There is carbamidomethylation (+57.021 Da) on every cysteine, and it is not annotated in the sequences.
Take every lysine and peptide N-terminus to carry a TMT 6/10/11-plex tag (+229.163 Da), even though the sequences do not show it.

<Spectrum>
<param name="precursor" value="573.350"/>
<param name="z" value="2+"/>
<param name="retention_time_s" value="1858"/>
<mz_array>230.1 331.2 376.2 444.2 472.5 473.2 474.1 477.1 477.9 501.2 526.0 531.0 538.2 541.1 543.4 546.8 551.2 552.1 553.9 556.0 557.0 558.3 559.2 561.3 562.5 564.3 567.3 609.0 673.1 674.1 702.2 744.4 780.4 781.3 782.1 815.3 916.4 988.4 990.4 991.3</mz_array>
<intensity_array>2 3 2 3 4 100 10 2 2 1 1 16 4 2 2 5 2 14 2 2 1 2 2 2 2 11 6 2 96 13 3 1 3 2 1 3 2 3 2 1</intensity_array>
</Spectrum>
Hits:
- TLGGDPK (very likely, 95%)
Calculated monoisotopic mass: 1144.6858 Da; Intensity explained: 69%; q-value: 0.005; From protein: Iron-responsive element-binding protein 2 (Ireb2, Q811J3); Taxon: Mus musculus; Measured neutral mass: 1144.685 Da; Order not fixed by the main ion series: G3-D5, P6-K7
Fragment ions: 331.2 b1, 444.2 b2, 473.2 y2 or a3, 564.3 precursor-H2O^2, 673.1 b5, 674.1 b5 13C, 702.2 y5, 815.3 y6

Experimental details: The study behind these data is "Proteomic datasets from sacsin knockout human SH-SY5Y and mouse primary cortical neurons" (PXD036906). The sample was sourced from Mus musculus. The digestion used trypsin. Fragmentation mode: CID. Fragments were measured at unit resolution, so match them within 0.5 m/z.